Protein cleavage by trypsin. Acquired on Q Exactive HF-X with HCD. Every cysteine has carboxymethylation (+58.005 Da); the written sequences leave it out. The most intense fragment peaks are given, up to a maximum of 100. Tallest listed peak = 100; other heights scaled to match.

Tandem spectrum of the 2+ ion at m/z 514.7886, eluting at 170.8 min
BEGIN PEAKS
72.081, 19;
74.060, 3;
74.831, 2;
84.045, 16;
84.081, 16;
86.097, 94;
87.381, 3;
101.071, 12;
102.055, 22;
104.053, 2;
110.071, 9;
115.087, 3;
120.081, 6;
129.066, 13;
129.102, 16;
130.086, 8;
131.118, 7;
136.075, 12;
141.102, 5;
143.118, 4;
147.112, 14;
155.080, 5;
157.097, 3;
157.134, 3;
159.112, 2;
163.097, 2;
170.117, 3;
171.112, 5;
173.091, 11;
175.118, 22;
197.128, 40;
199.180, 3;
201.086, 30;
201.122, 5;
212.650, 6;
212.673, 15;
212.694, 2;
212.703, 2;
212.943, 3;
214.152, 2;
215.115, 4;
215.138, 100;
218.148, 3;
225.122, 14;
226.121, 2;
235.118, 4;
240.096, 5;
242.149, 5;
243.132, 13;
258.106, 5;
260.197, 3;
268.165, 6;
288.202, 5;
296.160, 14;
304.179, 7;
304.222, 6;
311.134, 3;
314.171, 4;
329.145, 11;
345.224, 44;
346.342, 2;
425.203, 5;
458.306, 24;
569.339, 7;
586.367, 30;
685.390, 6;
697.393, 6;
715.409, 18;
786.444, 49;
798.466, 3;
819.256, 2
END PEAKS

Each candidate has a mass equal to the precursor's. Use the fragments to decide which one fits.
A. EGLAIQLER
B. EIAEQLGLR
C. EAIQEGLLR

Answer: B
Series b and y, matched ions: 1 for A, 9 for B and 6 for C.

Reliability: 0.99
Matched peaks:
imm E-H2O: 84.045
imm L/I: 86.097
imm Q: 101.071
a1: 102.055
int LG-CO: 143.118
int LG: 171.112
int AE-CO: 173.091
y1: 175.118
int AE: 201.086
a2: 215.138
b2-H2O: 225.122
int EQ-H2O: 240.096
int QL: 242.149
b2: 243.132
int EQ: 258.106
y2: 288.202
b3-H2O: 296.160
int AEQ-H2O: 311.134
b3: 314.171
int AEQ: 329.145
y3: 345.224
b4-H2O: 425.203
y4: 458.306
y5-NH3: 569.339
y5: 586.367
y6-H2O: 697.393
y6: 715.409
y7: 786.444